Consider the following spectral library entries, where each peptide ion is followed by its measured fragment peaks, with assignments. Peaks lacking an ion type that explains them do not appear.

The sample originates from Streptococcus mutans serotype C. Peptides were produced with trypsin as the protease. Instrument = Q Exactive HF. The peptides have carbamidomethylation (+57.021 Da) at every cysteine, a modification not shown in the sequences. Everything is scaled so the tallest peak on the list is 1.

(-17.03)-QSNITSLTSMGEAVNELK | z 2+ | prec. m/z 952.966
(143.118,0.03) = internal AV-CO
(147.113,0.11) = y1
(171.076,0.04) = a2
(171.112,0.08) = internal AV
(199.071,0.09) = b2
(215.139,0.11) = internal IT
(244.093,0.10) = internal NE
(260.197,0.19) = y2
(284.160,0.09) = internal ITS-H2O
(295.101,0.21) = b3-H2O
(302.168,0.04) = internal ITS
(313.113,0.57) = b3
(329.183,0.05) = internal NIT
(343.161,0.04) = internal VNE
(357.176,0.05) = internal NEL
(371.230,0.08) = y3-H2O
(389.238,0.08) = y3
(398.202,1.00) = a4
(426.196,0.78) = b4
(503.282,0.44) = y4
(509.233,0.34) = b5-H2O
(527.244,0.83) = b5
(596.267,0.27) = b6-H2O
(602.355,0.18) = y5
(614.276,0.04) = b6
(673.389,0.29) = y6
(709.350,0.23) = b7-H2O
(727.354,0.05) = b7
(802.425,0.05) = y7
(810.395,0.05) = b8-H2O
(828.409,0.09) = b8
(859.448,0.66) = y8
(990.491,0.27) = y9
(1077.523,0.55) = y10
(1160.561,0.09) = y11-H2O
(1178.567,0.75) = y11
(1291.651,0.19) = y12
(1378.685,0.38) = y13
(1461.716,0.05) = y14-H2O
(1462.695,0.03) = y14-NH3
(1479.729,0.32) = y14
(1904.922,0.04) = prec
Estimated probability: 0.99

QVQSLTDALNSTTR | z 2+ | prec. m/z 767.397
(175.120,0.07) = y1
(200.139,0.54) = a2
(210.124,0.23) = b2-H2O
(211.107,0.15) = b2-NH3
(228.134,0.25) = b2
(338.182,0.18) = b3-H2O
(339.167,0.22) = b3-NH3
(356.192,0.07) = b3
(425.211,0.05) = b4-H2O
(426.199,0.06) = b4-NH3
(578.288,0.25) = y5
(691.371,0.22) = y6
(758.390,0.20) = prec-H2O++
(762.411,0.54) = y7
(877.432,0.47) = y8
(978.484,1.00) = y9
(1091.554,0.32) = y10
(1178.598,0.60) = y11
(1288.657,0.07) = y12-H2O
(1289.632,0.18) = y12-NH3
(1306.657,0.58) = y12
Estimated probability: 0.99

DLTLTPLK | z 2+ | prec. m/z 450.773
(70.066,0.21) = immonium P
(74.061,0.05) = immonium T
(84.081,0.04) = immonium K-NH3
(86.097,0.95) = immonium L/I
(88.040,0.05) = a1
(129.103,0.14) = y1-H2O
(130.086,0.05) = y1-NH3
(147.113,0.20) = y1
(201.123,1.00) = a2
(229.117,0.13) = b2
(357.249,0.42) = y3
(458.295,0.17) = y4
(571.382,0.06) = y5
(672.427,0.28) = y6
Estimated probability: 0.99

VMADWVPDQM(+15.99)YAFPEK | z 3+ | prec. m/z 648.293
(136.076,0.28) = immonium Y
(147.113,0.27) = y1
(159.092,0.59) = immonium W
(185.092,0.08) = internal PD-CO
(199.108,0.12) = internal PE-CO
(203.121,0.56) = a2
(213.087,0.21) = internal PD
(227.103,0.23) = internal PE
(231.116,0.28) = b2
(244.092,0.08) = internal DQ
(258.160,0.11) = internal WV-CO
(274.119,0.12) = internal DW-CO
(276.156,0.08) = y2
(286.153,0.10) = internal WV
(302.113,0.19) = internal DW
(318.111,0.19) = internal MAD
(341.146,0.25) = internal PDQ
(373.151,0.28) = internal ADW
(373.208,1.00) = y3
(401.181,0.09) = internal DWV
(417.181,0.11) = b4
(472.219,0.19) = internal ADWV
(488.180,0.20) = internal PDQM(+15.99)
(504.192,0.08) = internal MADW
(520.277,0.31) = y4
(575.265,0.18) = a5
(589.279,0.09) = y10-CH4SO++
(591.313,0.22) = y5
(603.258,0.19) = b5
(621.278,0.13) = y10++
(702.327,0.11) = b6
(722.282,0.11) = internal PDQM(+15.99)YA
(754.378,0.23) = y6
(837.412,0.07) = y7-CH4SO
(901.409,0.09) = y7
(1080.497,0.08) = y9-CH4SO
(1144.501,0.07) = y9
(1177.545,0.26) = y10-CH4SO
(1241.543,0.18) = y10
Estimated probability: 0.99